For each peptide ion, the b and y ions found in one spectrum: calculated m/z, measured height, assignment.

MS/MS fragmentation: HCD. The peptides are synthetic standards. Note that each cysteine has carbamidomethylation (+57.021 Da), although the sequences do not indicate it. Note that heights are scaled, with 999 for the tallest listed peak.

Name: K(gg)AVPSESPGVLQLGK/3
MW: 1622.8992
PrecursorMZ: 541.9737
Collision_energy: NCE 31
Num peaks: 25
147.11 40 y1
204.13 100 y2
255.66 10 b4^2+
314.18 50 b2
317.22 100 y3
363.69 10 b6^2+
406.26 999 y8^2+
407.21 30 b7^2+
413.25 390 b3
445.28 70 y4
449.77 90 y9^2+
484.25 10 b9^2+
510.30 80 b4
533.78 30 b10^2+
558.36 180 y5
597.34 110 b5
606.34 30 y12^2+
657.43 70 y6
714.45 260 y7
726.38 250 b6
811.50 340 y8
813.41 160 b7
898.54 50 y9
967.48 20 b9
1066.55 30 b10

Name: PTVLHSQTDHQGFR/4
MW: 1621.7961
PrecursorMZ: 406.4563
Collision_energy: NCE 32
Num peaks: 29
175.12 350 y1
199.11 190 b2
274.66 110 b5^2+
298.18 310 b3
318.18 20 b6^2+
322.19 100 y2
322.67 290 y5^2+
372.85 40 b10^3+
379.21 999 y3
382.21 20 b7^2+
404.86 340 y10^3+
411.26 120 b4
430.70 90 y7^2+
442.55 130 y11^3+
475.57 40 y12^3+
490.25 380 b9^2+
494.73 10 y8^2+
507.27 849 y4
509.26 90 y13^3+
538.25 470 y9^2+
548.32 50 b5
606.78 410 y10^2+
644.33 490 y5
663.32 160 y11^2+
759.35 150 y6
860.40 270 y7
979.48 70 b9
988.46 120 y8
1075.49 290 y9

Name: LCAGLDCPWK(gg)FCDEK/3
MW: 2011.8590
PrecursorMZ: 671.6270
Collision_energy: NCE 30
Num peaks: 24
147.11 260 y1
274.12 719 b2
276.16 390 y2
345.16 120 b3
391.18 120 y3
402.18 130 b4
470.71 70 y6^2+
515.26 70 b5
551.21 310 y4
612.28 799 y8^2+
630.29 110 b6
692.29 400 y9^2+
698.28 999 y5
749.81 200 y10^2+
790.32 60 b7
806.35 130 y11^2+
834.86 280 y12^2+
870.38 639 y13^2+
940.42 509 y6
950.39 250 y14^2+
1126.50 220 y7
1223.55 809 y8
1383.58 150 y9
1498.61 90 y10

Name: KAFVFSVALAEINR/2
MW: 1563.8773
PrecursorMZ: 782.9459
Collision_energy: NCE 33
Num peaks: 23
175.12 200 y1
200.14 190 b2
289.16 70 y2
347.21 300 b3
402.25 180 y3
446.28 430 b4
531.29 100 y4
593.34 170 b5
602.33 280 y5
680.38 80 b6
715.41 310 y6
779.45 90 b7
786.45 729 y7
850.48 60 b8
885.52 300 y8
963.57 30 b9
972.55 779 y9
1034.60 20 b10
1119.62 999 y10
1163.65 10 b11
1218.68 320 y11
1365.75 210 y12
1436.79 120 y13

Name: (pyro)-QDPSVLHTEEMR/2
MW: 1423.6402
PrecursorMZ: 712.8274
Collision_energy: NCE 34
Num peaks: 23
175.12 180 y1
227.07 10 b2
306.16 450 y2
324.12 180 b3
401.68 290 y6^2+
411.15 340 b4
435.20 140 y3
458.22 110 y7^2+
507.76 60 y8^2+
510.22 110 b5
551.27 60 y9^2+
564.24 160 y4
599.80 350 y10^2+
623.30 40 b6
665.29 669 y5
760.36 50 b7
802.35 999 y6
861.41 20 b8
915.44 679 y7
990.45 10 b9
1014.50 90 y8
1101.54 110 y9
1119.50 50 b10

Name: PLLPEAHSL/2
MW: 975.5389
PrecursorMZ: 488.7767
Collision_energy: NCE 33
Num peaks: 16
110.07 120 Imm-H
132.10 30 y1
211.14 999 b2
219.13 60 y2
324.23 130 b3
327.17 70 y6^2+
356.19 200 y3
379.71 40 b7^2+
383.71 20 y7^2+
423.23 10 b8^2+
427.23 120 y4
556.27 40 y5
621.36 40 b6
653.33 759 y6
766.41 290 y7
879.49 70 y8

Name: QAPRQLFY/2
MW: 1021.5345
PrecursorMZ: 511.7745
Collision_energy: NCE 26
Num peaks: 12
182.08 999 y1
200.10 210 b2
329.15 380 y2
347.70 140 b6^2+
412.23 400 y6^2+
421.24 210 b7^2+
453.26 30 b4
581.32 50 b5
694.40 350 b6
823.45 979 y6
841.47 330 b7
894.48 80 y7

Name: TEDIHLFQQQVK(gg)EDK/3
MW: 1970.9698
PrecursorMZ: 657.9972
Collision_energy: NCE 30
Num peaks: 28
147.11 230 y1
231.10 539 b2
262.14 250 y2
298.64 40 b5^2+
346.12 310 b3
366.70 50 y5^2+
391.18 200 y3
430.73 30 y6^2+
492.74 160 b8^2+
556.77 250 b9^2+
596.27 290 b5
620.80 100 b10^2+
632.32 60 y9^2+
633.32 999 y4
709.35 380 b6
732.39 869 y5
757.39 330 y11^2+
813.93 100 y12^2+
856.42 470 b7
860.45 400 y6
871.45 519 y13^2+
935.97 120 y14^2+
984.48 340 b8
988.51 230 y7
1112.54 160 b9
1240.60 70 b10
1263.63 140 y9
1376.72 70 y10

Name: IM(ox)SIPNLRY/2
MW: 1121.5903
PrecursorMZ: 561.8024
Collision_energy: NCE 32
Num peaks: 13
182.08 20 y1
261.13 230 b2
331.68 40 y5^2+
338.18 20 y2
348.16 220 b3
451.27 10 y3
461.24 10 b4
505.26 10 y8^2+
565.31 20 y4
662.36 999 y5
775.45 80 y6
862.48 659 y7
1009.51 70 y8